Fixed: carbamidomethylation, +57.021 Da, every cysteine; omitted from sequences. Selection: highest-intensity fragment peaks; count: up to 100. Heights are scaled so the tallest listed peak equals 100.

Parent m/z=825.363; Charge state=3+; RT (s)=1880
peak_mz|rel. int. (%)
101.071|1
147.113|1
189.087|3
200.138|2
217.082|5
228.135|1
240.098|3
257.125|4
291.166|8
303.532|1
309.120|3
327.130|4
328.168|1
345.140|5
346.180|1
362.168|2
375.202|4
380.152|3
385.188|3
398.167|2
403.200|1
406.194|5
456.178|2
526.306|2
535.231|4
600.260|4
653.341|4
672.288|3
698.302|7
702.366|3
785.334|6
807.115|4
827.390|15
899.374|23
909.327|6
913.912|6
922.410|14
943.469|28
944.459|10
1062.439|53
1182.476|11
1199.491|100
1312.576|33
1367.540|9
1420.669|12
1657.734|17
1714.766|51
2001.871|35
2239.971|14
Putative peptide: SEQQSAEGPFTIHYNSYEDGSK (confidence 99%)
Modified residues: none | Elemental formula: C106H152N28O41 | Bond coverage: 16 of 21 | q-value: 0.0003 | Protein: Geranylgeranyl diphosphate reductase, chloroplastic (CHLRE_01g050950v5, A8HNE8) | Measured neutral mass: 2473.067 Da
Annotated peaks: 101.07 Q immonium; 147.11 y1; 189.09 a2; 217.08 b2; 257.13 internal QQ; 291.17 y3; 327.13 b3-H2O; 345.14 b3; 403.20 internal GPFT; 406.19 y4; 456.18 b4-NH3; 535.23 y5; 600.26 y10++; 698.30 y6; 785.33 y7; 899.37 y8; 913.91 y16-NH3++; 922.41 y16++; 1062.44 y9; 1182.48 y10-NH3; 1199.49 y10; 1312.58 y11; 1657.73 y14; 1714.77 y15; 2001.87 y18; 2239.97 y20-H2O

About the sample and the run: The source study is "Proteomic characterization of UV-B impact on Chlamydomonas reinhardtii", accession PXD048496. The material is from Chlamydomonas reinhardtii. Protease: trypsin. Spectrometer: Q Exactive HF.